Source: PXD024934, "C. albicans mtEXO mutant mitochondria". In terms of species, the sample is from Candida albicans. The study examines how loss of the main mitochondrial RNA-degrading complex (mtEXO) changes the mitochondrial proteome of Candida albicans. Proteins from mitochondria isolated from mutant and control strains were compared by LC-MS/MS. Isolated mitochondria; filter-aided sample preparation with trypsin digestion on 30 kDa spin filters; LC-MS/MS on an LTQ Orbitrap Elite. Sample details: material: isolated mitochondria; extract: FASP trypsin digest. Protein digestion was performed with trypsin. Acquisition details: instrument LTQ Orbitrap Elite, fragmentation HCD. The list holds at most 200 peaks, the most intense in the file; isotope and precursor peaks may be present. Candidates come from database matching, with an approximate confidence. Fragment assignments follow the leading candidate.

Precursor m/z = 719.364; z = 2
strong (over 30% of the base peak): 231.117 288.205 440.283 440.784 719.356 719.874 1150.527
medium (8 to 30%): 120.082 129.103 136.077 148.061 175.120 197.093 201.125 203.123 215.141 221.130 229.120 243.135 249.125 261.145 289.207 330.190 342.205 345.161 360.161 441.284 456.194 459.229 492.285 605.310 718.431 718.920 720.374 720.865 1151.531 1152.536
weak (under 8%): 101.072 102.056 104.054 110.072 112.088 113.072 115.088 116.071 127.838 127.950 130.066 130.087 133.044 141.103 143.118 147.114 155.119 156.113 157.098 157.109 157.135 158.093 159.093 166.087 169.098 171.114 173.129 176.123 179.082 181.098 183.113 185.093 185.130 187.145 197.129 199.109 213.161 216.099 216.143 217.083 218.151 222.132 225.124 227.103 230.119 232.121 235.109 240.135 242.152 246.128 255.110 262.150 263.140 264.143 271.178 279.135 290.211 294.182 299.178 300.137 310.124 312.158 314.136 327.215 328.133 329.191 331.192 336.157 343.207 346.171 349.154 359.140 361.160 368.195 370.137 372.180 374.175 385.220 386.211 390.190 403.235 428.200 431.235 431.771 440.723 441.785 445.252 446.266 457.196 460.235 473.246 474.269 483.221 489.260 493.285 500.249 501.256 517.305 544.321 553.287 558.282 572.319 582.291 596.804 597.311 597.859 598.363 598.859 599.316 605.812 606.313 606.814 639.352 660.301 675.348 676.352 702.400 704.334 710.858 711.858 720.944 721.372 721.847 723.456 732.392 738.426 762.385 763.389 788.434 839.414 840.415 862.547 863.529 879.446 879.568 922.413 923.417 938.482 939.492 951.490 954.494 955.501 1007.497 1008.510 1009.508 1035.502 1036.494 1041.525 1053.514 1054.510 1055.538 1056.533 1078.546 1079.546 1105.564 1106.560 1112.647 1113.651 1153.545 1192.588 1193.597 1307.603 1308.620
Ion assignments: 175.120 y1 +R; 288.205 y2 +L; 403.235 y3 +D; 676.352 y5 +C[+57.0215]L; 839.414 y6 +Y; 938.482 y7 +V; 1053.514 y8 +D; 605.310 y9^2 +R; 229.120 b2 +LD; 385.220 b3 +R; 500.249 b4 +D; 599.316 b5 +V; 762.385 b6 +Y; 922.413 b7 +C[+57.0215]; 1035.502 b8 +L; 1150.527 b9 +D; 157.109 y1-18; 158.093 y1-17; 271.178 y2-17; 1192.588 y9-17; 1307.603 y10-17; 368.195 b3-17; 483.221 b4-17; 582.291 b5-17; 201.125 a2; 710.858 precursor-17^2; 342.205 internal LDL; 112.088 immonium R-17; 133.044 immonium C(cam); 136.077 immonium Y; 176.123 y1+i; 289.207 y2+i; 290.211 y2+2i; 343.207 internal LDL+i; 501.256 b4+i; 605.812 y9^2+i; 606.313 y9^2+2i; 606.814 y9^2+3i; 763.389 b6+i; 840.415 y6+i; 923.417 b7+i; 939.492 y7+i; 1054.510 y8+i; 1151.531 b9+i; 1152.536 b9+2i; 1153.545 b9+3i; 1193.597 y9-17+i
Hits: {"LDRDVYC[+57.0215]LDLR": "99%"}
Calculated monoisotopic mass: 1436.7082 Da
Explained intensity: 31%
Protein match: AB hydrolase-1 domain-containing protein (CAALFM_C110690WA, Q59WE9)
Location: 90-100
Species: Candida albicans
Precursor neutral mass: 1436.713 Da
Stretches of unproven order: L1-D2